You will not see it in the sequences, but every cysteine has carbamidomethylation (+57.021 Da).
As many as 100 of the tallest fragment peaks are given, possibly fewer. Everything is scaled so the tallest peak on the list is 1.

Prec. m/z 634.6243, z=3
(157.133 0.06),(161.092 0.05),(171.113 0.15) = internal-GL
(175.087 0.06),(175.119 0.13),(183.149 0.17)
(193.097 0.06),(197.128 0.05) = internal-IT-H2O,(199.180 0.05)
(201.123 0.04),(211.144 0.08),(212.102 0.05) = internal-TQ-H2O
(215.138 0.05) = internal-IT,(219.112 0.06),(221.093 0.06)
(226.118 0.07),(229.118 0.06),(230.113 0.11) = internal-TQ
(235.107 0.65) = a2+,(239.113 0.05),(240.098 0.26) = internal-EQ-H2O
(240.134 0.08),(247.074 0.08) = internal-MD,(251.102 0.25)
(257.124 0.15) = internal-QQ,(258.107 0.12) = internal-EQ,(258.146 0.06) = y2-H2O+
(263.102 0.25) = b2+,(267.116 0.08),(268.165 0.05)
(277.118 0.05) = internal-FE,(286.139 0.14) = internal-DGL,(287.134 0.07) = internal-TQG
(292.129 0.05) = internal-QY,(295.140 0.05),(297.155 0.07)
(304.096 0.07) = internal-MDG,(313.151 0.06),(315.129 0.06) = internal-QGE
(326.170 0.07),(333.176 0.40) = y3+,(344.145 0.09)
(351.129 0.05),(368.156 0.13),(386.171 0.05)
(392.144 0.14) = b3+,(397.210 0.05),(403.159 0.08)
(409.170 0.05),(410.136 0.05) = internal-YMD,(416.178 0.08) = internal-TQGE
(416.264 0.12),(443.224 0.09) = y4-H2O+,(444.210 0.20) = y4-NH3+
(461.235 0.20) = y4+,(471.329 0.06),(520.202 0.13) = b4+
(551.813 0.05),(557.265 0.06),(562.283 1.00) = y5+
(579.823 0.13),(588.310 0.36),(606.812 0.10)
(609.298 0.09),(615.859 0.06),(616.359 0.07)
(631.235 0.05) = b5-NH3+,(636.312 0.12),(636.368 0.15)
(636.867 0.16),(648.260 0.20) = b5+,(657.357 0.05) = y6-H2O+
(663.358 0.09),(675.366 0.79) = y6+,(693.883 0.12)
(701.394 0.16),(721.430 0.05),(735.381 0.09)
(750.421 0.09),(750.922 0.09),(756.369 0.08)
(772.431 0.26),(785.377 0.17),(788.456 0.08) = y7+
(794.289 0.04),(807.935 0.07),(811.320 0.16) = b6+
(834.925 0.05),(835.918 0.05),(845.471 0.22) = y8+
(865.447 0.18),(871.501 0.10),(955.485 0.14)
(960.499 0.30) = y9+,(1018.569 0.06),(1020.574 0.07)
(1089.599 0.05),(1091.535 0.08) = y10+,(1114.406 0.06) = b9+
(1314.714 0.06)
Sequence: DFEQQYMDGLITQGEK 99%
Formula: C82H124N20O30S; Mass error: -0.1 ppm; Cleavages seen: 12 of 15; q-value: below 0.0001; Source protein: DNA-directed RNA polymerase subunit beta' (rpoC, Q5LMQ6); Residues: 664-679; Order not shown by the fragments: D1-F2, G14-K16
Likely interfering peptide: RAVDDLDLGPLVGTAMTR (3+, m/z 634.00): y1+ 175.119, b5+ 557.265, y6+ 636.312, y7+ 735.381, b7+ 785.377, b9+ 955.485

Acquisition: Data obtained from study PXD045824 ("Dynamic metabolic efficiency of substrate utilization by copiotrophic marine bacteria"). Organisms in this study: Alteromonas macleodii and Ruegeria pomeroyi DSS-3. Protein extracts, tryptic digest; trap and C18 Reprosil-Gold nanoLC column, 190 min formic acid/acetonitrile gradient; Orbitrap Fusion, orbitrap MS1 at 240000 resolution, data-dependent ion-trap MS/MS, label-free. Experimental condition: strain: DSS-3; material: cells; medium: acetate. Proteins were proteolysed with trypsin. The data come from Orbitrap Fusion.